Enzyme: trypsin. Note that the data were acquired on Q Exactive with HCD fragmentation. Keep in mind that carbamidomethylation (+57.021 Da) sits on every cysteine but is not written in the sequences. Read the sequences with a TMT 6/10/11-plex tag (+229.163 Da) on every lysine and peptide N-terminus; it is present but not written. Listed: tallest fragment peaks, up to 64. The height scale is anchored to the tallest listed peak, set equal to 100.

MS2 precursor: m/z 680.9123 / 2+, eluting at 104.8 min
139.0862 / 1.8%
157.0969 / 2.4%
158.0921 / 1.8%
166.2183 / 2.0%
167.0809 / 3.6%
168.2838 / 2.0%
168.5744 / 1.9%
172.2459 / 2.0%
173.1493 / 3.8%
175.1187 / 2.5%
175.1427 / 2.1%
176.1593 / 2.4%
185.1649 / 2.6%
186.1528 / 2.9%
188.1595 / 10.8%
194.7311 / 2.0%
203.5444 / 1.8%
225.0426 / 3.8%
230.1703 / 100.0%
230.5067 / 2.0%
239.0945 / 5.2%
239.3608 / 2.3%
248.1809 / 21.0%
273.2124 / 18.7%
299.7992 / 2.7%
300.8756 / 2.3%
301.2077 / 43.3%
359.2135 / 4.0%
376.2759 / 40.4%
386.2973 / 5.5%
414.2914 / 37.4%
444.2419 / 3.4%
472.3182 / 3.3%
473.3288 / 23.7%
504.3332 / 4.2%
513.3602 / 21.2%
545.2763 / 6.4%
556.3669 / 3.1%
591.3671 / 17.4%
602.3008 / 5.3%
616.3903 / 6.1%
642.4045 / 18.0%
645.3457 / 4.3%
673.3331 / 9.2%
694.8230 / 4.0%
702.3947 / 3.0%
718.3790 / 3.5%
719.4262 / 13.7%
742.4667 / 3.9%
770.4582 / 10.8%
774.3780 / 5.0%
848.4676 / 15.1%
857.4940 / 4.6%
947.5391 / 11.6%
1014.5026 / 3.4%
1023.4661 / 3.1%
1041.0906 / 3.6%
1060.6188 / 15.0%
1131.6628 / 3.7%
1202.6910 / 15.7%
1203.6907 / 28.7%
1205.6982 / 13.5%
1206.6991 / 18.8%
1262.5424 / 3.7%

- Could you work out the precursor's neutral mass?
  By the relation M = (m/z − 1.00728) × 2, M is 1359.810 Da.

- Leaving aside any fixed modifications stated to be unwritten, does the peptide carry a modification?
  No, none.

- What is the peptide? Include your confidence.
  ALVEQSQK
P(correct): 99%

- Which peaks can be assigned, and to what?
  230.1703 intact tag; 273.2124 a1; 301.2077 b1; 376.2759 y1; 386.2973 a2; 414.2914 b2; 504.3332 y2; 513.3602 b3; 591.3671 y3; 642.4045 b4; 702.3947 y4-NH3; 719.4262 y4; 742.4667 a5; 770.4582 b5; 848.4676 y5; 857.4940 b6; 947.5391 y6; 1060.6188 y7

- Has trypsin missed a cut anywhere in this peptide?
  None present.

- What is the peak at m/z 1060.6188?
  m/z 1060.6188, ion y7, the last 7 residues (LVEQSQK), charge 1+.

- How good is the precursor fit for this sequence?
  Calculated m/z 680.9137 implies an error of -2.0 ppm.